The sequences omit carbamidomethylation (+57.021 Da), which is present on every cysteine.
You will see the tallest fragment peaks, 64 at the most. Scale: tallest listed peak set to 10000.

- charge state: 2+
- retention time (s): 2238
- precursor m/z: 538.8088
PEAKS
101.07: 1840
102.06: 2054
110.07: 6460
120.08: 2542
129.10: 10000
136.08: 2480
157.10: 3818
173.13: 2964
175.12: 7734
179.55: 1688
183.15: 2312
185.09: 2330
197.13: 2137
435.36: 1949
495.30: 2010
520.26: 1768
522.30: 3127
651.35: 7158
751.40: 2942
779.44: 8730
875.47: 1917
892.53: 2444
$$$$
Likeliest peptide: SPIKESLFR
Est. probability: 0.99
Other candidates: none
Calculated monoisotopic mass: 1075.6026 Da
Mass error: +0.4 ppm
Explained intensity: 52%
Backbone bonds with an ion: 6 of 8
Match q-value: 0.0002
Species: Homo sapiens
Peak labels:
immonium E	102.06
immonium F	120.08
a2	157.10
y1	175.12
b2	185.09
y8++	495.30
y4	522.30
y5	651.35
y6	779.44
y7	892.53

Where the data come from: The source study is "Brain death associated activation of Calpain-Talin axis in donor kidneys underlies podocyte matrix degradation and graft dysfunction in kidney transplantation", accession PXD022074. Species sampled: Homo sapiens. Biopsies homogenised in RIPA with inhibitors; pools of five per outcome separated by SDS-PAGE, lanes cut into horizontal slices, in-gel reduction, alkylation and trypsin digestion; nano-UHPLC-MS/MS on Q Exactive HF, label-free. Sample details: run type: fraction series; material: kidney cortex biopsy, pooled; fraction: gel slice 04. Digested with trypsin. MS/MS acquired on Q Exactive HF.